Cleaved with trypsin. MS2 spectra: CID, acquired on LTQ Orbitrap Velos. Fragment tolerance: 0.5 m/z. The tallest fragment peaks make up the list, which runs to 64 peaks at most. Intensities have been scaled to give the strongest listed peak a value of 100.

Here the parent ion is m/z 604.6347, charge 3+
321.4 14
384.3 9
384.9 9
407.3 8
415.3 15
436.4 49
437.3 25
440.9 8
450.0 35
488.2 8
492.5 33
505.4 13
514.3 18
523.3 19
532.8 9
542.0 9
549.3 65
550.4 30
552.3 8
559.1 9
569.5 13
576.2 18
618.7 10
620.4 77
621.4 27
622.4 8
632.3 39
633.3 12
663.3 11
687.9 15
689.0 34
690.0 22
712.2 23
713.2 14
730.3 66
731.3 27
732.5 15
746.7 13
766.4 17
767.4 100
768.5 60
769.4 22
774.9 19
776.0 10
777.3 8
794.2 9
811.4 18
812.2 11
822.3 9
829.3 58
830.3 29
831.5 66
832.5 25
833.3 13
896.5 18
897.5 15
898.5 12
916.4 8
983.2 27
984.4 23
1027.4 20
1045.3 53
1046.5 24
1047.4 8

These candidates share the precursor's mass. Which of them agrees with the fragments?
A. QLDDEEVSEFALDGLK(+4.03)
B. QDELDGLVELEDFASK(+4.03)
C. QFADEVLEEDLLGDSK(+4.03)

A = QLDDEEVSEFALDGLK(+4.03). Number of matched b and y ions: 14 for A, 2 for B and 5 for C.

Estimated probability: 0.99
Peak annotations:
y3 321.4
y4 436.4
y5 549.3
y6 620.4
y7 767.4
y7^2 384.3
y8 896.5
y9^2 492.5
y10^2 542.0
b6 730.3
b7 829.3
b8 916.4
b9 1045.3
b9^2 523.3
b11^2 632.3
b12^2 689.0
b14^2 774.9
b15^2 831.5
b8-H2O^2 450.0
b9-H2O 1027.4
b9-H2O^2 514.3
y5+i 550.4
y6+i 621.4
b6+i 731.3
y7+i 768.5
b7+i 830.3
b9+i 1046.5